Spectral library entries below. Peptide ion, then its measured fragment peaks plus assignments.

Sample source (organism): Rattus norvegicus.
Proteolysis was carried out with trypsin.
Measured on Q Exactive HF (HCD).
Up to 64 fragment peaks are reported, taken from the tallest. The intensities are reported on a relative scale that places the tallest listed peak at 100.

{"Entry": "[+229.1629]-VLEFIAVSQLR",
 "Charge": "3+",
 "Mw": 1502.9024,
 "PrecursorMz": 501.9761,
 "ms2": [
  {"mz": 718.435, "intensity": 100, "annotation": "b4"},
  {"mz": 673.401, "intensity": 78, "annotation": "y6"},
  {"mz": 571.366, "intensity": 77, "annotation": "b3"},
  {"mz": 120.081, "intensity": 72, "annotation": "immonium F"},
  {"mz": 602.363, "intensity": 44, "annotation": "y5"},
  {"mz": 234.124, "intensity": 35},
  {"mz": 628.342, "intensity": 29},
  {"mz": 299.061, "intensity": 25},
  {"mz": 513.315, "intensity": 21},
  {"mz": 741.427, "intensity": 20},
  {"mz": 175.119, "intensity": 17, "annotation": "y1"},
  {"mz": 831.522, "intensity": 17, "annotation": "b5"},
  {"mz": 143.118, "intensity": 15, "annotation": "int(AV-CO)"},
  {"mz": 690.438, "intensity": 13, "annotation": "a4"},
  {"mz": 902.556, "intensity": 13, "annotation": "b6"},
  {"mz": 329.238, "intensity": 12, "annotation": "b1"},
  {"mz": 262.120, "intensity": 10},
  {"mz": 230.171, "intensity": 9, "annotation": "cleaved tag"},
  {"mz": 110.072, "intensity": 9},
  {"mz": 416.262, "intensity": 9, "annotation": "y3"},
  {"mz": 442.327, "intensity": 8, "annotation": "b2"},
  {"mz": 167.056, "intensity": 8},
  {"mz": 376.276, "intensity": 8},
  {"mz": 442.274, "intensity": 8},
  {"mz": 248.181, "intensity": 7},
  {"mz": 217.099, "intensity": 7},
  {"mz": 433.299, "intensity": 7},
  {"mz": 216.098, "intensity": 7, "annotation": "int(SQ)"},
  {"mz": 786.479, "intensity": 6, "annotation": "y7"},
  {"mz": 415.039, "intensity": 6},
  {"mz": 344.977, "intensity": 6},
  {"mz": 171.114, "intensity": 6, "annotation": "int(AV)"},
  {"mz": 288.205, "intensity": 6, "annotation": "y2"},
  {"mz": 149.046, "intensity": 5},
  {"mz": 271.178, "intensity": 5, "annotation": "y2-NH3"},
  {"mz": 898.479, "intensity": 5},
  {"mz": 375.204, "intensity": 5},
  {"mz": 304.279, "intensity": 5},
  {"mz": 304.319, "intensity": 5},
  {"mz": 570.364, "intensity": 4},
  {"mz": 175.087, "intensity": 4},
  {"mz": 233.166, "intensity": 4, "annotation": "int(FI-CO)"},
  {"mz": 543.370, "intensity": 4, "annotation": "a3"},
  {"mz": 832.536, "intensity": 4},
  {"mz": 489.357, "intensity": 4},
  {"mz": 359.029, "intensity": 4},
  {"mz": 699.422, "intensity": 4},
  {"mz": 261.161, "intensity": 4, "annotation": "int(FI)"},
  {"mz": 562.342, "intensity": 4},
  {"mz": 185.129, "intensity": 4, "annotation": "int(IA)"},
  {"mz": 183.150, "intensity": 4},
  {"mz": 281.051, "intensity": 4},
  {"mz": 133.086, "intensity": 4},
  {"mz": 136.077, "intensity": 3},
  {"mz": 239.097, "intensity": 3},
  {"mz": 301.242, "intensity": 3, "annotation": "a1"},
  {"mz": 102.056, "intensity": 3, "annotation": "immonium E"},
  {"mz": 486.270, "intensity": 3, "annotation": "y4-NH3"},
  {"mz": 812.508, "intensity": 3},
  {"mz": 655.384, "intensity": 3, "annotation": "y6-H2O"},
  {"mz": 104.054, "intensity": 3},
  {"mz": 119.860, "intensity": 3},
  {"mz": 410.362, "intensity": 3},
  {"mz": 315.466, "intensity": 3}
]}
Match confidence: 99%

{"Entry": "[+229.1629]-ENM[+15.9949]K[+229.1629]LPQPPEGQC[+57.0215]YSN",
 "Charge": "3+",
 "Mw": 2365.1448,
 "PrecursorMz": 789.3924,
 "ms2": [
  {"mz": 658.377, "intensity": 100, "annotation": "b7 2+"},
  {"mz": 626.378, "intensity": 41},
  {"mz": 545.821, "intensity": 33, "annotation": "b5 2+"},
  {"mz": 1051.419, "intensity": 31, "annotation": "y9"},
  {"mz": 136.076, "intensity": 29, "annotation": "immonium Y"},
  {"mz": 220.093, "intensity": 23, "annotation": "y2"},
  {"mz": 133.061, "intensity": 20, "annotation": "y1"},
  {"mz": 230.171, "intensity": 17, "annotation": "cleaved tag"},
  {"mz": 203.067, "intensity": 16, "annotation": "y2-NH3"},
  {"mz": 912.496, "intensity": 15, "annotation": "b12 2+"},
  {"mz": 509.236, "intensity": 15, "annotation": "int(PPEGQ)"},
  {"mz": 644.381, "intensity": 14},
  {"mz": 216.859, "intensity": 14},
  {"mz": 376.276, "intensity": 13},
  {"mz": 1315.743, "intensity": 11, "annotation": "b7"},
  {"mz": 616.838, "intensity": 11},
  {"mz": 248.181, "intensity": 11},
  {"mz": 946.999, "intensity": 10},
  {"mz": 612.381, "intensity": 10},
  {"mz": 819.945, "intensity": 9, "annotation": "b10 2+"},
  {"mz": 1034.379, "intensity": 9, "annotation": "y9-NH3"},
  {"mz": 133.044, "intensity": 8, "annotation": "immonium C(cam)"},
  {"mz": 513.824, "intensity": 8},
  {"mz": 804.332, "intensity": 8},
  {"mz": 296.106, "intensity": 8, "annotation": "int(C[+57.0215]Y-CO)"},
  {"mz": 578.257, "intensity": 8},
  {"mz": 657.881, "intensity": 8},
  {"mz": 489.280, "intensity": 7, "annotation": "b4 2+"},
  {"mz": 531.827, "intensity": 7},
  {"mz": 992.511, "intensity": 7, "annotation": "b13 2+"},
  {"mz": 251.104, "intensity": 7, "annotation": "int(YS)"},
  {"mz": 757.389, "intensity": 7},
  {"mz": 669.266, "intensity": 7, "annotation": "int(PPEGQC[+57.0215])"},
  {"mz": 1090.628, "intensity": 6, "annotation": "b5"},
  {"mz": 768.724, "intensity": 6},
  {"mz": 761.406, "intensity": 6},
  {"mz": 216.833, "intensity": 6},
  {"mz": 848.447, "intensity": 6},
  {"mz": 526.264, "intensity": 6},
  {"mz": 641.274, "intensity": 6},
  {"mz": 324.157, "intensity": 5, "annotation": "int(PPE)"},
  {"mz": 978.512, "intensity": 5},
  {"mz": 324.103, "intensity": 5, "annotation": "int(C[+57.0215]Y)"},
  {"mz": 880.486, "intensity": 5},
  {"mz": 919.367, "intensity": 5},
  {"mz": 398.203, "intensity": 5},
  {"mz": 107.967, "intensity": 5},
  {"mz": 120.081, "intensity": 5},
  {"mz": 848.966, "intensity": 5},
  {"mz": 649.372, "intensity": 5, "annotation": "b7-H2O 2+"},
  {"mz": 758.903, "intensity": 5},
  {"mz": 411.134, "intensity": 4, "annotation": "int(C[+57.0215]YS)"},
  {"mz": 783.398, "intensity": 4, "annotation": "prec-H2O 3+"},
  {"mz": 1251.741, "intensity": 4, "annotation": "b7-CH4SO"},
  {"mz": 175.120, "intensity": 4},
  {"mz": 960.498, "intensity": 4},
  {"mz": 705.266, "intensity": 4},
  {"mz": 1035.403, "intensity": 4},
  {"mz": 433.298, "intensity": 4},
  {"mz": 780.869, "intensity": 4},
  {"mz": 110.072, "intensity": 4},
  {"mz": 662.000, "intensity": 4},
  {"mz": 662.344, "intensity": 4},
  {"mz": 602.862, "intensity": 4}
]}
Match confidence: 99%

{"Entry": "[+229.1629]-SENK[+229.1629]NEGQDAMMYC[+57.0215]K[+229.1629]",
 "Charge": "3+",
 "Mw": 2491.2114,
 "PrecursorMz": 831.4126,
 "ms2": [
  {"mz": 730.873, "intensity": 100, "annotation": "b9 2+"},
  {"mz": 795.759, "intensity": 80},
  {"mz": 1168.059, "intensity": 54},
  {"mz": 825.740, "intensity": 46, "annotation": "prec-NH3 3+"},
  {"mz": 766.392, "intensity": 46, "annotation": "b10 2+"},
  {"mz": 230.170, "intensity": 40, "annotation": "cleaved tag"},
  {"mz": 1032.486, "intensity": 37, "annotation": "y6"},
  {"mz": 699.369, "intensity": 32, "annotation": "y3"},
  {"mz": 536.306, "intensity": 27, "annotation": "y2"},
  {"mz": 580.821, "intensity": 24, "annotation": "b6 2+"},
  {"mz": 897.432, "intensity": 23, "annotation": "b12 2+"},
  {"mz": 376.275, "intensity": 22, "annotation": "y1"},
  {"mz": 1167.572, "intensity": 20},
  {"mz": 825.410, "intensity": 20, "annotation": "prec-H2O 3+"},
  {"mz": 961.451, "intensity": 16, "annotation": "y5"},
  {"mz": 673.361, "intensity": 16, "annotation": "b8 2+"},
  {"mz": 730.375, "intensity": 10},
  {"mz": 1132.042, "intensity": 10},
  {"mz": 979.464, "intensity": 10, "annotation": "b13 2+ isotope"},
  {"mz": 1332.591, "intensity": 10, "annotation": "y9"},
  {"mz": 446.246, "intensity": 10, "annotation": "b2"},
  {"mz": 609.331, "intensity": 9, "annotation": "b7 2+"},
  {"mz": 1159.545, "intensity": 9},
  {"mz": 800.401, "intensity": 9},
  {"mz": 516.296, "intensity": 8, "annotation": "b5 2+"},
  {"mz": 1148.513, "intensity": 8, "annotation": "y7 isotope"},
  {"mz": 1147.514, "intensity": 8, "annotation": "y7"},
  {"mz": 978.968, "intensity": 7, "annotation": "b13 2+"},
  {"mz": 566.825, "intensity": 7},
  {"mz": 795.423, "intensity": 7},
  {"mz": 817.907, "intensity": 6},
  {"mz": 799.470, "intensity": 6},
  {"mz": 659.358, "intensity": 6},
  {"mz": 361.222, "intensity": 6},
  {"mz": 1159.065, "intensity": 6},
  {"mz": 1059.479, "intensity": 5},
  {"mz": 823.410, "intensity": 5},
  {"mz": 722.370, "intensity": 5},
  {"mz": 1023.999, "intensity": 5, "annotation": "y13 2+"},
  {"mz": 818.423, "intensity": 5},
  {"mz": 317.204, "intensity": 5, "annotation": "b1"},
  {"mz": 812.088, "intensity": 5},
  {"mz": 175.120, "intensity": 5},
  {"mz": 814.548, "intensity": 5},
  {"mz": 765.896, "intensity": 5},
  {"mz": 1114.576, "intensity": 5},
  {"mz": 545.800, "intensity": 5},
  {"mz": 799.955, "intensity": 4},
  {"mz": 176.161, "intensity": 4},
  {"mz": 659.869, "intensity": 4},
  {"mz": 790.091, "intensity": 4},
  {"mz": 173.150, "intensity": 4},
  {"mz": 817.079, "intensity": 4},
  {"mz": 459.277, "intensity": 4, "annotation": "b4 2+"},
  {"mz": 1089.013, "intensity": 4},
  {"mz": 770.468, "intensity": 4},
  {"mz": 1416.715, "intensity": 4},
  {"mz": 1068.007, "intensity": 4},
  {"mz": 1013.528, "intensity": 3},
  {"mz": 682.372, "intensity": 3},
  {"mz": 175.157, "intensity": 3},
  {"mz": 721.876, "intensity": 3, "annotation": "b9-H2O 2+"},
  {"mz": 967.475, "intensity": 3},
  {"mz": 816.414, "intensity": 3}
]}
Match confidence: 99%

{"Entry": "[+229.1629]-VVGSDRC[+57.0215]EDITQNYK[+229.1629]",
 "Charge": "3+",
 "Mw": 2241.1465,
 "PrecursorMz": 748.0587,
 "ms2": [
  {"mz": 624.300, "intensity": 100, "annotation": "b9 2+"},
  {"mz": 333.177, "intensity": 69},
  {"mz": 230.171, "intensity": 60, "annotation": "cleaved tag"},
  {"mz": 1043.021, "intensity": 54},
  {"mz": 995.570, "intensity": 48, "annotation": "y6"},
  {"mz": 742.385, "intensity": 44, "annotation": "prec-NH3 3+"},
  {"mz": 645.378, "intensity": 40},
  {"mz": 662.405, "intensity": 39},
  {"mz": 1092.603, "intensity": 39, "annotation": "y7-H2O"},
  {"mz": 684.848, "intensity": 36},
  {"mz": 778.388, "intensity": 33, "annotation": "y10 2+"},
  {"mz": 1163.639, "intensity": 33},
  {"mz": 276.156, "intensity": 32},
  {"mz": 404.214, "intensity": 31},
  {"mz": 461.751, "intensity": 29},
  {"mz": 376.276, "intensity": 28, "annotation": "y1"},
  {"mz": 957.466, "intensity": 27, "annotation": "y14 2+"},
  {"mz": 653.388, "intensity": 27, "annotation": "y3"},
  {"mz": 329.238, "intensity": 27, "annotation": "b1"},
  {"mz": 742.053, "intensity": 26, "annotation": "prec-H2O 3+"},
  {"mz": 687.390, "intensity": 25, "annotation": "b5"},
  {"mz": 730.476, "intensity": 25},
  {"mz": 882.492, "intensity": 24, "annotation": "y5"},
  {"mz": 1042.523, "intensity": 24},
  {"mz": 511.285, "intensity": 24},
  {"mz": 1021.564, "intensity": 24},
  {"mz": 521.804, "intensity": 23},
  {"mz": 539.340, "intensity": 18, "annotation": "y2"},
  {"mz": 922.499, "intensity": 18},
  {"mz": 781.435, "intensity": 17, "annotation": "y4"},
  {"mz": 217.044, "intensity": 15},
  {"mz": 248.181, "intensity": 15},
  {"mz": 1006.998, "intensity": 14},
  {"mz": 334.176, "intensity": 14},
  {"mz": 217.066, "intensity": 13},
  {"mz": 301.245, "intensity": 13, "annotation": "a1"},
  {"mz": 852.420, "intensity": 13, "annotation": "b13 2+"},
  {"mz": 578.346, "intensity": 12},
  {"mz": 733.389, "intensity": 12},
  {"mz": 693.360, "intensity": 12},
  {"mz": 907.932, "intensity": 12, "annotation": "y13 2+"},
  {"mz": 613.868, "intensity": 11},
  {"mz": 546.804, "intensity": 11, "annotation": "y7-H2O 2+"},
  {"mz": 741.721, "intensity": 11},
  {"mz": 1034.507, "intensity": 11},
  {"mz": 638.348, "intensity": 11},
  {"mz": 175.120, "intensity": 10},
  {"mz": 110.072, "intensity": 10},
  {"mz": 475.254, "intensity": 10},
  {"mz": 731.376, "intensity": 10, "annotation": "b11 2+"},
  {"mz": 734.882, "intensity": 10},
  {"mz": 466.299, "intensity": 9},
  {"mz": 107.967, "intensity": 9},
  {"mz": 566.788, "intensity": 9, "annotation": "b8 2+"},
  {"mz": 1230.562, "intensity": 9, "annotation": "b9-NH3"},
  {"mz": 1220.659, "intensity": 9},
  {"mz": 457.776, "intensity": 9},
  {"mz": 428.310, "intensity": 9, "annotation": "b2"},
  {"mz": 575.795, "intensity": 8},
  {"mz": 552.792, "intensity": 8},
  {"mz": 826.466, "intensity": 8, "annotation": "b6-NH3"},
  {"mz": 667.425, "intensity": 8},
  {"mz": 942.962, "intensity": 8},
  {"mz": 680.843, "intensity": 8, "annotation": "b10 2+"}
]}
Match confidence: 99%